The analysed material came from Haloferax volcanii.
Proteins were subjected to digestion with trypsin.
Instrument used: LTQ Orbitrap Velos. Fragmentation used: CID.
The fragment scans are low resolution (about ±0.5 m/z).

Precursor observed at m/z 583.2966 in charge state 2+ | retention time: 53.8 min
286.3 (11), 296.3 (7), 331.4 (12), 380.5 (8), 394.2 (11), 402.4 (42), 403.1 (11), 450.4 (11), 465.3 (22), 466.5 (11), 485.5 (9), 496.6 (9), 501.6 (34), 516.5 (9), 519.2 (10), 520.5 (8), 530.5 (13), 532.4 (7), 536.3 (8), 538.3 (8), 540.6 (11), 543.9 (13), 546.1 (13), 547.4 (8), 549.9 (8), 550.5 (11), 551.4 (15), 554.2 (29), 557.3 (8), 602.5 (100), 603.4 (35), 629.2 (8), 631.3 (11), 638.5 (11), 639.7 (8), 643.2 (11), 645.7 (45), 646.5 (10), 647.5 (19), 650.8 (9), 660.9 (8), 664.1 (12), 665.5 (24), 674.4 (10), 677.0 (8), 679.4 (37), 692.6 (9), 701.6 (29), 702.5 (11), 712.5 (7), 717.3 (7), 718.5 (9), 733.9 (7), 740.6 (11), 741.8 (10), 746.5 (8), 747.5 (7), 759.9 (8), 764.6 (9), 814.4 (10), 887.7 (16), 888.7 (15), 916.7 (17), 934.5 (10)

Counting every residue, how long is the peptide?
Length: 11 residues.

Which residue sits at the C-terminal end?
The residue is arginine (R).

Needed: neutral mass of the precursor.
Mass (neutral) 1164.579 Da, computed as (m/z − 1.00728) × 2.

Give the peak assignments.
y3 (331.4) | b3 (394.2) | y4 (402.4) | b4 (465.3) | y5 (501.6) | a5 (536.3) | y6 (602.5) | y6 iso1 (603.4) | b6-H2O (647.5) | b6 (665.5) | y7 (701.6) | y7 iso1 (702.5) | b7-H2O (746.5) | b7 (764.6) | y9 (887.7) | b9-H2O (916.7) | b9 (934.5)

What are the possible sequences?
YDDAVTVAVGR
Reliability: 99%